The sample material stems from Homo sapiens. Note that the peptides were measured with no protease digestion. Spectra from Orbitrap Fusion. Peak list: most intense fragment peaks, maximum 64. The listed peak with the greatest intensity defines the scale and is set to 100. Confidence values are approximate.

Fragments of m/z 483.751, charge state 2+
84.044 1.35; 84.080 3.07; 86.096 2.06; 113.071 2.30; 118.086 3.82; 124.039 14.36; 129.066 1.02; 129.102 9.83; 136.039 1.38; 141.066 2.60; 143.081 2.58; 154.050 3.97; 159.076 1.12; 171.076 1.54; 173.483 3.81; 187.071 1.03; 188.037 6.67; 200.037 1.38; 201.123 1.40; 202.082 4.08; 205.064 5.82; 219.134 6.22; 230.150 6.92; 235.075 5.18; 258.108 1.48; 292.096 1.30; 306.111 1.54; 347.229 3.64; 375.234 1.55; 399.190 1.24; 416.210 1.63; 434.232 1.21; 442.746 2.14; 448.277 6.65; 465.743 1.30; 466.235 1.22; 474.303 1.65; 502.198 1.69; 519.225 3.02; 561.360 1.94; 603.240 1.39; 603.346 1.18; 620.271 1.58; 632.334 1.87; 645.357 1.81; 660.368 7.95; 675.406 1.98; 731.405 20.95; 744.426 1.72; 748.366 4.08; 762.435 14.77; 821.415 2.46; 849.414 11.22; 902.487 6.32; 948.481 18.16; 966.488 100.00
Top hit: GM(+15.99)SNITKTV
Confidence in the match: 0.99
Close rivals: n/a
PTMs: oxidation on M2; Elemental formula: C39H71N11O15S; Theoretical neutral mass: 965.4852 Da; Share of listed intensity explained: 57%; Protein: Poly(A) polymerase gamma (PAPOLG, Q9BWT3); Taxon: Homo sapiens; Stretches of unproven order: G1-M2
Assignments:
966.488,precursor
762.435,y7
849.414,b8
448.277,y4
219.134,y2
205.064,b2
748.366,b7
118.086,y1
347.229,y3
84.080,imm. K-NH3
519.225,b5
141.066,b2-CH4SO
821.415,a8
86.096,imm. L/I
675.406,y6
561.360,y5
744.426,y7-H2O
502.198,b5-NH3
416.210,b8-H2O(2+)
620.271,b6
201.123,y2-H2O
603.240,b6-NH3
292.096,b3
Probable co-eluting peptide: SM(+15.99)AGEVTRV (2+), giving b2 235.075, b3 306.111, y3 375.234, y4 474.303, y5 603.346, y6 660.368, y7 731.405